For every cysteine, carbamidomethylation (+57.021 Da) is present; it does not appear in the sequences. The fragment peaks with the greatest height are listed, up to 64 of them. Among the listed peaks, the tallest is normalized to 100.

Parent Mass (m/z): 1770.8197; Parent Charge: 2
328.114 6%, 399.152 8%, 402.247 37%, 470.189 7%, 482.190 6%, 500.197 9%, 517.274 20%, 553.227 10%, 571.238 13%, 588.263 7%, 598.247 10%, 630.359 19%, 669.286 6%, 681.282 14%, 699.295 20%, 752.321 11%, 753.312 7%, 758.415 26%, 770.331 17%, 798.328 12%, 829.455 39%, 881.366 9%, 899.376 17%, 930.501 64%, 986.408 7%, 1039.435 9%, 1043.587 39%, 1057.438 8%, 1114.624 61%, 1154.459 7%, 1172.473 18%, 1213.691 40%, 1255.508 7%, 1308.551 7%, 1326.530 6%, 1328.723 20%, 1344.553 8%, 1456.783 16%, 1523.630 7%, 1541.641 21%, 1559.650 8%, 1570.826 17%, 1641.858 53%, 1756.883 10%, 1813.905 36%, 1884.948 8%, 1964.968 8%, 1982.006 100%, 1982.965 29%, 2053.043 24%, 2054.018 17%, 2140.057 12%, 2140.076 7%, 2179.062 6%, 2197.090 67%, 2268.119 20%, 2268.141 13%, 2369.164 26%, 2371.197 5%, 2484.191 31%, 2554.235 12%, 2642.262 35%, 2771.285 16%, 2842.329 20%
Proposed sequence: TPDDAAQAESADTAGSAPAGDANQDVALTAQLDQVR
Certainty: 99%
Other possibilities: n/a
Modifications: none
Elemental formula: C143H230N44O61
Monoisotopic mass: 3539.6248 Da
Bonds covered: 29 of 35
Protein match: Protein GrpE (grpE, A0ABY3Z3N7)
Location: 21-56
Species: Streptomyces rimosus
Matched peaks: 328.11 is int PDD, 399.15 is int PDDA, 402.25 is y3, 470.19 is int PDDAA, 482.19 is b5-H2O, 500.20 is b5, 517.27 is y4, 553.23 is b6-H2O, 571.24 is b6, 598.25 is int PDDAAQ, 630.36 is y5, 681.28 is b7-H2O, 699.30 is b7, 752.32 is b8-H2O, 753.31 is b8-NH3, 758.42 is y6, 770.33 is b8, 829.46 is y7, 881.37 is b9-H2O, 899.38 is b9, 930.50 is y8, 986.41 is b10, 1039.44 is b11-H2O, 1043.59 is y9, 1057.44 is b11, 1114.62 is y10, 1154.46 is b12-H2O, 1172.47 is b12, 1213.69 is y11, 1255.51 is b13-H2O, 1326.53 is b14-H2O, 1328.72 is y12, 1344.55 is b14, 1456.78 is y13, 1541.64 is b17-H2O, 1559.65 is b17, 1570.83 is y14, 1641.86 is y15, 1756.88 is y16, 1813.91 is y17, 1884.95 is y18, 1964.97 is y19-NH3, 1982.01 is y19, 2053.04 is y20, 2140.06 is y21, 2179.06 is y22-H2O, 2197.09 is y22, 2268.12 is y23, 2369.16 is y24, 2484.19 is y25, 2642.26 is y27, 2771.29 is y28, 2842.33 is y29

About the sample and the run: The biological source of the sample is Streptomyces rimosus subsp. rimosus. Experimental condition: material: cells. For digestion, trypsin was used. Instrument of acquisition: Q Exactive HF. Fragment peaks have been charge-reduced to 1+ wherever their charge could be determined.